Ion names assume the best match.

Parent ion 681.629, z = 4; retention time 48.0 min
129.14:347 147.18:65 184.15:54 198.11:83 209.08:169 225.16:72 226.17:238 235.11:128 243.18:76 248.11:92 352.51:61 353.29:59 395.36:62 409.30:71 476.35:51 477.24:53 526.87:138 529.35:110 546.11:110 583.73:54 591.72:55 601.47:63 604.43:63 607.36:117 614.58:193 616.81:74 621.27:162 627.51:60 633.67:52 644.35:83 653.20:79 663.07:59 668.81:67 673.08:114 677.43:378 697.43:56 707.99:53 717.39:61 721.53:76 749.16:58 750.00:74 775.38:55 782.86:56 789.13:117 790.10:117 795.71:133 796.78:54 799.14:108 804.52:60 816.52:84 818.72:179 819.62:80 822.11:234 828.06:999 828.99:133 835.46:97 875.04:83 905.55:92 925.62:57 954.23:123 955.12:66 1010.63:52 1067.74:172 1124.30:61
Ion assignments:
* 129.14 = y1-H2O
* 147.18 = y1
* 225.16 = b2-H2O
* 226.17 = b2-NH3
* 243.18 = b2
* 248.11 = y2
* 409.30 = b7++
* 477.24 = b4
* 546.11 = y11++ or y16+++
* 604.43 = y6
* 607.36 = b17+++
* 614.58 = y12++
* 677.43 = prec-H2O++++
* 717.39 = y7
* 721.53 = y14++
* 749.16 = b14++
* 795.71 = y23+++
* 804.52 = y8
* 818.72 = y16++
* 828.06 = y24+++
* 875.04 = y17++
* 905.55 = y9
* 925.62 = y18++
* 954.23 = y19++
* 1010.63 = y20++
* 1067.74 = y21++
* 1124.30 = y22++
Suggested sequence: NKPHLNIGTIGHVDHGKTSLTAAITK
Match probability: 99%
Modifications: none
Elemental formula: C119H199N37O36
Order not fixed by the main ion series: N1-K2, G11-H12, V13-D14, H15-K17, T21-I24

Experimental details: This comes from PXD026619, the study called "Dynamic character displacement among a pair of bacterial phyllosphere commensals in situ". Species in the dataset: Rhizobium sp. Leaf68 and Sphingomonas sp. Leaf257. Digestion enzyme: trypsin. MS2 spectra: HCD, acquired on Orbitrap Fusion. MS2 resolution: low (0.5 m/z tolerance).